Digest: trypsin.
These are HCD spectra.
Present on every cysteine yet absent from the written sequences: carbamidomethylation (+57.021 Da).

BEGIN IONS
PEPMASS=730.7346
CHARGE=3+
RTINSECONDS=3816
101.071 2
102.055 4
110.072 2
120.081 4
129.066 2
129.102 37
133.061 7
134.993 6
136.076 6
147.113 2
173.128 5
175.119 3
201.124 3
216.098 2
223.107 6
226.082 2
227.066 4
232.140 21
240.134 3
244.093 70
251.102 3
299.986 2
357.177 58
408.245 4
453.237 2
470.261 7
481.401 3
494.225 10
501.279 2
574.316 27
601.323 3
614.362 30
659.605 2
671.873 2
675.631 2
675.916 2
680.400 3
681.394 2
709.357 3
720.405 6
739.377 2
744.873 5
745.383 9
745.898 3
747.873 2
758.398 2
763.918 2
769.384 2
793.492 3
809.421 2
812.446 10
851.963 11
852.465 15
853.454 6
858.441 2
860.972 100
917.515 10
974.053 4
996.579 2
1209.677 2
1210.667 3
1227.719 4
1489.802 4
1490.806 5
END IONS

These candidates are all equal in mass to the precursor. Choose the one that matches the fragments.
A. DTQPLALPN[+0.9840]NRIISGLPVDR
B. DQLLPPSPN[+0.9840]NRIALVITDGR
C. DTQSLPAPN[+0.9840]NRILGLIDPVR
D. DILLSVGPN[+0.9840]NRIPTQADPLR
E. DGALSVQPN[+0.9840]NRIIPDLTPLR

B
Matched b and y ions per candidate: 1 for A, 14 for B, 1 for C, 1 for D and 5 for E.

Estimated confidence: secure, 98%
Peak identities:
m/z 175.119: y1
m/z 232.140: y2
m/z 1227.719: y11
m/z 614.362: y11^2+
m/z 671.873: y12^2+
m/z 720.405: y13^2+
m/z 763.918: y14^2+
m/z 812.446: y15^2+
m/z 860.972: y16^2+
m/z 917.515: y17^2+
m/z 974.053: y18^2+
m/z 244.093: b2
m/z 357.177: b3
m/z 470.261: b4
m/z 851.963: y16-H2O^2+
m/z 852.465: y16-NH3^2+
m/z 226.082: b2-H2O
m/z 227.066: b2-NH3
m/z 453.237: b4-NH3
m/z 216.098: a2
m/z 494.225: int. PPSPN[+0.9840]
m/z 101.071: imm. Q